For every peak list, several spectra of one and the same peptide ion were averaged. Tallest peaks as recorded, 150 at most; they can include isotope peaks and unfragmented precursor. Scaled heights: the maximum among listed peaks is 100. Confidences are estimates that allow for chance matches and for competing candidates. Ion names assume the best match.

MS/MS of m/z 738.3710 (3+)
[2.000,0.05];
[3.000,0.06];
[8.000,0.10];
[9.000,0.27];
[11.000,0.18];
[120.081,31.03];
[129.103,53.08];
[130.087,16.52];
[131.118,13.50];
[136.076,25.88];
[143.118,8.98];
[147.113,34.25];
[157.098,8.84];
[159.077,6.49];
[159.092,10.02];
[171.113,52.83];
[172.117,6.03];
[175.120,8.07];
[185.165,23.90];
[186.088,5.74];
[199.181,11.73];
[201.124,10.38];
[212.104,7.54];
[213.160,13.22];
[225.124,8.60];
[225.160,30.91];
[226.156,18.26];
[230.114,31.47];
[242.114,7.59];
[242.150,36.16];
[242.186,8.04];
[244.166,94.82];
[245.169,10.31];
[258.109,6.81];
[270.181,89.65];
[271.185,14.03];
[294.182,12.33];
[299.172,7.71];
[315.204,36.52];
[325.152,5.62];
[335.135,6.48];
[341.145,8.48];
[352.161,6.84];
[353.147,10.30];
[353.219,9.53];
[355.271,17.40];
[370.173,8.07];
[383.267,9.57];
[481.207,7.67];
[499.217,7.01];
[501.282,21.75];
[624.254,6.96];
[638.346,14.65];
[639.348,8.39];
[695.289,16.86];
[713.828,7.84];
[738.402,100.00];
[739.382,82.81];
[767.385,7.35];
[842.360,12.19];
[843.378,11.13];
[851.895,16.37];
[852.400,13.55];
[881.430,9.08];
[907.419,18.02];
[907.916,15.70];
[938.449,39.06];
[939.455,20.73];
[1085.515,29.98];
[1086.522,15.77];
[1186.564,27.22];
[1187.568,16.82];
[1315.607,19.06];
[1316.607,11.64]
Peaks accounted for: 147.113 y1 +K, 244.166 y2 +P, 315.204 y3 +A, 501.282 y4 +W, 638.346 y5 +H, 767.385 y6 +E, 881.430 y7 +N, 938.449 y8 +G, 1085.515 y9 +F, 1186.564 y10 +T, 1315.607 y11 +E, 851.895 y15 2+, 171.113 b2 +IG, 270.181 b3 +V, 383.267 b4 +L, 129.103 y1-H2O, 130.087 y1-NH3, 226.156 y2-H2O, 713.828 y12-NH3 2+, 843.378 y15-NH3 2+, 907.419 y16-NH3 2+, 143.118 a2, 242.186 a3, 355.271 a4, 157.098 int. GV, 159.077 int. GT, 185.165 int. VL-CO, 186.088 int. QG, 212.104 int. TQ-H2O, 213.160 int. VL, 230.114 int. TQ, 242.150 int. LQ, 258.109 int. QE, 299.172 int. LQG, 120.081 imm(F), 159.092 imm(W), 172.117 b2 isotope, 245.169 y2 isotope, 271.185 b3 isotope, 639.348 y5 isotope, 852.400 y15 2+ isotope, 907.916 y16-NH3 2+ isotope, 939.455 y8 isotope, 1086.522 y9 isotope, 1187.568 y10 isotope, 1316.607 y11 isotope
Proposed sequence: IGVLQGTTQETFGNEHWAPK (99%)
Modifications: none
Molecular formula: C99H149N27O31
Order taken from the database: I1-G2, G6-Q9

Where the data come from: The sample was sourced from Escherichia coli. Note that fragmentation was by HCD.